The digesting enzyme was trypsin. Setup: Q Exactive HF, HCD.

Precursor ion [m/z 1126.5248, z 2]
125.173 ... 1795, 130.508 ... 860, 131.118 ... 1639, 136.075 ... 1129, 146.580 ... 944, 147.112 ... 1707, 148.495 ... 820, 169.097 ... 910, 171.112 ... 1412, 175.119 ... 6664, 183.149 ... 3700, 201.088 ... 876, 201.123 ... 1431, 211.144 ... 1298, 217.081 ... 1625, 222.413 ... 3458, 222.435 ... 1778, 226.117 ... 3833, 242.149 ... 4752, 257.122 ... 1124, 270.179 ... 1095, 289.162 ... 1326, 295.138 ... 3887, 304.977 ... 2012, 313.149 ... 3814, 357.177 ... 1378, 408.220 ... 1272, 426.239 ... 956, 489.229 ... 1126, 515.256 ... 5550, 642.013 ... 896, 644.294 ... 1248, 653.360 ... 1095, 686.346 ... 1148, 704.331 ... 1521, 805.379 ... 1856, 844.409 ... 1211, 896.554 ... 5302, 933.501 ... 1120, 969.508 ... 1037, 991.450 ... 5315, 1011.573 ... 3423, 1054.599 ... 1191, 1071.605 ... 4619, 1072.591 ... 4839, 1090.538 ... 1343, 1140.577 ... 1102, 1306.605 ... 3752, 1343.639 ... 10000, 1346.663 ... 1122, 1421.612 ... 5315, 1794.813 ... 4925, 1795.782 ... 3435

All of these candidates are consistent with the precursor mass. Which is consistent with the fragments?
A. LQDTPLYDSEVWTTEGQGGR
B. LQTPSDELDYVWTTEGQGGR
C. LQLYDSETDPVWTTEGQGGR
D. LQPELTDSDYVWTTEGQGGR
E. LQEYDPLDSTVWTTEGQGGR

Answer: A
The matched b and y ions number 11 for A, 7 for B, 7 for C, 7 for D and 7 for E.

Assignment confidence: 0.99
Annotated peaks:
| m/z | ion |
|---|---|
| 175.119 | y1 |
| 991.450 | y9 |
| 1421.612 | y13 |
| 1794.813 | y16 |
| 242.149 | b2 |
| 1306.605 | y12 |
| 805.379 | y8 |
| 704.331 | y7 |
| 357.177 | b3 |
| 1090.538 | y10 |
| 289.162 | y3 |
| 136.075 | immonium Y |